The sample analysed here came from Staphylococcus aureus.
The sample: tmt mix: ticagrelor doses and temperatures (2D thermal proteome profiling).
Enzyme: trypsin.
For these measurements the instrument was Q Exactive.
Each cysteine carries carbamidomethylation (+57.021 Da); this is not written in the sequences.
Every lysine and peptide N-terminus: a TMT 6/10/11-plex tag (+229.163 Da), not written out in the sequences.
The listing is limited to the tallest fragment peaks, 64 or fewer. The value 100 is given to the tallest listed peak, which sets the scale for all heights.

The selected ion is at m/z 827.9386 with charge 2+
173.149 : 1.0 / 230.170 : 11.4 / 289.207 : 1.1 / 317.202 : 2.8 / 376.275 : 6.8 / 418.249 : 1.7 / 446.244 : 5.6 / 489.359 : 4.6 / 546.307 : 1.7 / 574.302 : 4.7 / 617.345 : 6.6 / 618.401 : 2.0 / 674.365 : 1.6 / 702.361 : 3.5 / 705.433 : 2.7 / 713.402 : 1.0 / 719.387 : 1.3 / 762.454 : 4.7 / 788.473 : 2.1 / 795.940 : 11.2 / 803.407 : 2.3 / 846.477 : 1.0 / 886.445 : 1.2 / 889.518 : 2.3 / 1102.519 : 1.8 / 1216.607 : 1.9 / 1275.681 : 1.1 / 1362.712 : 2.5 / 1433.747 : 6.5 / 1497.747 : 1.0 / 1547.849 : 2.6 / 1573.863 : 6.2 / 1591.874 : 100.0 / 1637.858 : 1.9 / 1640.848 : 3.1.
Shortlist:
- SEQQTM[Oxidation]SELK - confident
Formula: C63[13C]8H121N15[15N]2O25S; Monoisotopic mass: 1653.8649 Da; Matched intensity: 33%; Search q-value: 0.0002; Neutral mass: 1653.863 Da
Marked peaks: y1 +K (376.275); y2 +L (489.359); y3 +E (618.401); y4 +S (705.433); b1 +S (317.202); b2 +E (446.244); b3 +Q (574.302); b4 +Q (702.361); b5 +T (803.407); y5-CH4SO (788.473); y6-CH4SO (889.518); b6-CH4SO (886.445); b8-CH4SO (1102.519); a1 (289.207); a2 (418.249); a3 (546.307); a4 (674.365); precursor-CH4SO 2+ (795.940); whole tag (230.170)